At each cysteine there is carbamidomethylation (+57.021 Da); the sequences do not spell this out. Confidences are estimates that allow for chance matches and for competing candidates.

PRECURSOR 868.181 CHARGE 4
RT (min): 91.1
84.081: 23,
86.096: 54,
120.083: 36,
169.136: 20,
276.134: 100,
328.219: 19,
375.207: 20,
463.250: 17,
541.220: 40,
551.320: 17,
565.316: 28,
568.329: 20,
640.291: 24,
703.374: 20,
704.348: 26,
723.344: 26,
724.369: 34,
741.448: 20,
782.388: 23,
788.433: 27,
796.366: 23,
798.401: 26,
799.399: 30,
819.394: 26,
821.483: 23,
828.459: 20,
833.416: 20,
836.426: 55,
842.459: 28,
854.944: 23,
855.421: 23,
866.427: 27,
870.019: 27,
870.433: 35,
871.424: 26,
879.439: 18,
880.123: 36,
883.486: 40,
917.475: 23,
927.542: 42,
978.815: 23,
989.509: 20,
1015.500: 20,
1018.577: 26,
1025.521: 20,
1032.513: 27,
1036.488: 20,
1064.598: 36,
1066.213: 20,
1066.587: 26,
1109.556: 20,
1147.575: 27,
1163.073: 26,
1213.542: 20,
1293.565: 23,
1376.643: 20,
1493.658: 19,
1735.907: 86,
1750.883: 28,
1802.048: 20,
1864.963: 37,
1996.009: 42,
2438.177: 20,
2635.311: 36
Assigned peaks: y9+ at 927.54 | y10+ at 1064.60 | y16+ at 1750.88 | y23+ at 2438.18 | y29+++ at 1032.51 | y30++++ at 799.40 | b2+ at 276.13 | b3+ at 375.21 | b6+ at 723.34 | b7+ at 836.43 | b10+ at 1147.58 | b13+ at 1376.64 | y18-NH3++ at 989.51 | b7-NH3+ at 819.39 | int. PVDGGD at 541.22 | imm K-NH3 at 84.08 | imm L/I at 86.10 | imm F at 120.08
Putative IDs:
  FQVYGQLPVDGGDVMLVDDYGHHPTEVAAVIK, 90%
Calculated mass: 3468.7024 Da; From protein: UDP-N-acetylmuramate--L-alanine ligase (murC, A0A8B4I3Y7); Protein positions: 325-356; Precursor neutral mass: 3468.695 Da

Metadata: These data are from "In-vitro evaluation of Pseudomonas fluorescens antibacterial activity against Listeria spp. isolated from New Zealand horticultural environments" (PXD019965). Sample from Pseudomonas fluorescens. Sample conditions: material: cells; medium: BHI broth; time: 24 h growth; extract: whole-cell lysate, tryptic digest. Protein digestion was performed with trypsin. Acquired on TripleTOF 6600.